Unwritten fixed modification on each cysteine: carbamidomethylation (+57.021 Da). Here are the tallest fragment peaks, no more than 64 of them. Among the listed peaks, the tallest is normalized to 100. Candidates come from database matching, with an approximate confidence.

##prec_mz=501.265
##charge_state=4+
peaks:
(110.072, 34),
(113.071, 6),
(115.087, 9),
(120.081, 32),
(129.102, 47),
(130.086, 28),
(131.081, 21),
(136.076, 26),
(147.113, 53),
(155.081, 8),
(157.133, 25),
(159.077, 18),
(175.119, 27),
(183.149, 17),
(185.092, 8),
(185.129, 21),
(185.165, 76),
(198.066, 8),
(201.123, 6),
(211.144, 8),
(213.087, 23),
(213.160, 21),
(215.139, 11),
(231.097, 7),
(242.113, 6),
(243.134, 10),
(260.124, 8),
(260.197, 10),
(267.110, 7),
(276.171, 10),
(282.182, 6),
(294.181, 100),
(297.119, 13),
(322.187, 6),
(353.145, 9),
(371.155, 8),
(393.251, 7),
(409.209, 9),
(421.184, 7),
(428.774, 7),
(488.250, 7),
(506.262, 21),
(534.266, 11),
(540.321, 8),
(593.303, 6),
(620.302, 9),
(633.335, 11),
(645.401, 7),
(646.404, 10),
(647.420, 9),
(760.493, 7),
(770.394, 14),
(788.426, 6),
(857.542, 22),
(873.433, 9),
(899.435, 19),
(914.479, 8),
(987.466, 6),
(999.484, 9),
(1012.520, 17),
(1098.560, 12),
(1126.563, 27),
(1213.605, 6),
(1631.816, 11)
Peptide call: VLASPDAHLVHELNPN[+0.9840]FK (99%)
Formula: C91H140N24O27
Monoisotopic mass: 2001.0320 Da
Bonds covered: 9 of 17
Taxon: Spodoptera frugiperda
Precursor neutral mass: 2001.031 Da
Order taken from the database: V1-L2, A3-S4, P5-L9, H11-L13
Peaks accounted for: [(147.113, "y1"), (294.181, "y2"), (409.209, "y3"), (506.262, "y4"), (620.302, "y5"), (999.484, "y8"), (1098.560, "y9"), (1631.816, "y14"), (213.160, "b2"), (129.102, "y1-H2O"), (130.086, "y1-NH3"), (276.171, "y2-H2O"), (488.250, "y4-H2O"), (185.165, "a2"), (131.081, "internal AS-CO"), (157.133, "internal LA-CO"), (159.077, "internal AS"), (185.092, "internal SP"), (185.129, "internal LA"), (213.087, "internal PD"), (215.139, "internal EL-CO"), (243.134, "internal EL"), (267.110, "internal HE"), (322.187, "internal AHL"), (371.155, "internal ASPD"), (421.184, "internal PDAH"), (534.266, "internal PDAHL"), (633.335, "internal PDAHLV"), (110.072, "Imm-H"), (120.081, "Imm-F")]

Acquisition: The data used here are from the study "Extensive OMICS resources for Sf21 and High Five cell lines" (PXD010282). Species listed for the study: Spodoptera frugiperda and Trichoplusia ni. Digestion of the proteins employed trypsin. The peak lists were processed by MaxQuant, which moves fragments of known charge to their 1+ m/z.